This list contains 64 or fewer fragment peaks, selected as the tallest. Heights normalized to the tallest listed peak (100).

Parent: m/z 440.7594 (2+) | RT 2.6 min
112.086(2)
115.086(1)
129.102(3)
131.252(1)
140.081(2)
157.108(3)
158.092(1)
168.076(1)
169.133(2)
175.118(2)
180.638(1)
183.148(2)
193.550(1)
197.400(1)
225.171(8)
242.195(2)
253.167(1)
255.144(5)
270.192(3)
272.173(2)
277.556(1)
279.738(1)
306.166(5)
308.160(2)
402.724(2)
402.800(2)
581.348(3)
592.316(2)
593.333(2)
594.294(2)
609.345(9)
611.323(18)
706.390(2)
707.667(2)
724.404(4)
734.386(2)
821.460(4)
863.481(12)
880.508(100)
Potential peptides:
  RIPQNPR | 95%
Mods: none
Formula: C37H65N15O10
Mass error: +0.4 ppm
Bonds covered: 4 of 6
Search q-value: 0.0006
Precursor neutral mass: 879.504 Da
What each peak is:
| m/z | ion |
|---|---|
| 112.086 | immonium R-17 |
| 157.108 | y1-18 |
| 158.092 | y1-17 |
| 175.118 | y1 |
| 242.195 | a2 |
| 253.167 | b2-17 |
| 255.144 | y2-17 |
| 270.192 | b2 |
| 272.173 | y2 |
| 306.166 | y5^2 |
| 581.348 | a5 |
| 592.316 | b5-17 |
| 594.294 | y5-17 |
| 609.345 | b5 |
| 611.323 | y5 |
| 706.390 | b6 |
| 724.404 | y6 |
| 880.508 | p |

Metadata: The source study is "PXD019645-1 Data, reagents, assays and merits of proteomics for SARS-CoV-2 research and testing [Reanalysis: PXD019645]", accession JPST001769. Peptides were generated by digestion with trypsin. Measurements were performed with Orbitrap Fusion Lumos as the instrument.